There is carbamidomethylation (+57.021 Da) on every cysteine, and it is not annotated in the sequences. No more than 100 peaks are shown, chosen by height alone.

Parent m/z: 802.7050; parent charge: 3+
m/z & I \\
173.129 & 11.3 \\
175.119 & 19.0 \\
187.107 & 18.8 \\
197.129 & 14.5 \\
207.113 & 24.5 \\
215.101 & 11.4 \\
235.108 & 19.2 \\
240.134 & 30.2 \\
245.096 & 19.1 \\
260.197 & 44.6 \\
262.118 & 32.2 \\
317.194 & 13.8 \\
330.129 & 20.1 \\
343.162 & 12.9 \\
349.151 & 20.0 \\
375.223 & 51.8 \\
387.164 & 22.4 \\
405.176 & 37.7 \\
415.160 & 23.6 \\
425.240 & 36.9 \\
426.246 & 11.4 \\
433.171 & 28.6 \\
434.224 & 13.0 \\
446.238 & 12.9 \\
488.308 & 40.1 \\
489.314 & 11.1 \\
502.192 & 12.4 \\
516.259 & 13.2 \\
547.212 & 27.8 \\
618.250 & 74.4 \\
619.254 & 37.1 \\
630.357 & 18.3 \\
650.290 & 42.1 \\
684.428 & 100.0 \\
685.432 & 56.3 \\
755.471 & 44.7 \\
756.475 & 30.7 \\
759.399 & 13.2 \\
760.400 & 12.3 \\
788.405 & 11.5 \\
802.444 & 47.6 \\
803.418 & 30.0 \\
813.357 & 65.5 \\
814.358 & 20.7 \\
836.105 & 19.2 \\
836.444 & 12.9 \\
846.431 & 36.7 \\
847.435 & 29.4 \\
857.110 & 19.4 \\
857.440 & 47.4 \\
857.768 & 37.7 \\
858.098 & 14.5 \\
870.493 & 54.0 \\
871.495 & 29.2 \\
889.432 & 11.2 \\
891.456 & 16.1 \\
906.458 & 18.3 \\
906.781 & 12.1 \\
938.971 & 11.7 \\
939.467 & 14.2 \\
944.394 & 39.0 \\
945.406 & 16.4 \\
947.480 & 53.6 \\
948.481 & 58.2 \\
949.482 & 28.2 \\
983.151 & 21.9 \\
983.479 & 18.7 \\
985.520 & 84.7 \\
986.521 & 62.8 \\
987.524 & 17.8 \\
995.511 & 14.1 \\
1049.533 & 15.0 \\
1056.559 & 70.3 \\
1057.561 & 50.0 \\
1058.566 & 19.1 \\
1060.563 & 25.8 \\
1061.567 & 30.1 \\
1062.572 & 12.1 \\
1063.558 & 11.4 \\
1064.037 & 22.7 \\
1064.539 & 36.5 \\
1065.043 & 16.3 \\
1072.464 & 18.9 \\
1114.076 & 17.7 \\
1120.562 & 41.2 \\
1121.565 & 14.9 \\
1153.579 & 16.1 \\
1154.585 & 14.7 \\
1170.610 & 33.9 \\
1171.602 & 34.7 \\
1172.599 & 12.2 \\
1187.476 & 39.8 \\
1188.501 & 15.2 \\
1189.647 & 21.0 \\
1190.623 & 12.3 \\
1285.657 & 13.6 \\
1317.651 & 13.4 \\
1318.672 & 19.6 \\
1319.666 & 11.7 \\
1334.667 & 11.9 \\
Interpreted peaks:
ion	m/z
y1	175.119
y4	434.224
y6	650.290
y7	813.357
y8	944.394
y9	1072.464
y10	1187.476
b7	891.456
b7^2	446.238
b9	1049.533
b10	1120.562
b12	1334.667
b4-17	547.212
b9-18^2	516.259
b12-17	1317.651
y7+i	814.358
y8+i	945.406
b10+i	1121.565
Rank 1: EYRDLTLTGAVDQMYSEMAGR
Confidence: very high
Theoretical neutral mass: 2405.0991 Da
Matched intensity: 16%
Neutral mass: 2405.093 Da
Order not fixed by the main ion series: E1-L7, T8-G9, S16-E17, M18-G20
Probably co-isolated: ASVDDFPM[Oxidation]VVHLVSDEKEQLTSEALEAAR, charge 4, m/z 801.40; its peaks: y3 317.194, y6 630.357, y7 759.399, y8 846.431, y9 947.480, y10 1060.563

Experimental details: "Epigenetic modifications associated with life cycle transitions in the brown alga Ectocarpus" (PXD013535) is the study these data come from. The sample is from Ectocarpus siliculosus. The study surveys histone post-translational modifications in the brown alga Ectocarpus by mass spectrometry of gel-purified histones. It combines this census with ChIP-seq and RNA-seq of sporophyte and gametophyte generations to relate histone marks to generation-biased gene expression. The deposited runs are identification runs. Recorded for this sample: strain: Ec32; material: histones from isolated nuclei; extract: acid-extracted histones, SDS-PAGE gel band, protease digest. The proteins were cleaved with trypsin. Instrument and fragmentation method: Q Exactive HF-X, HCD.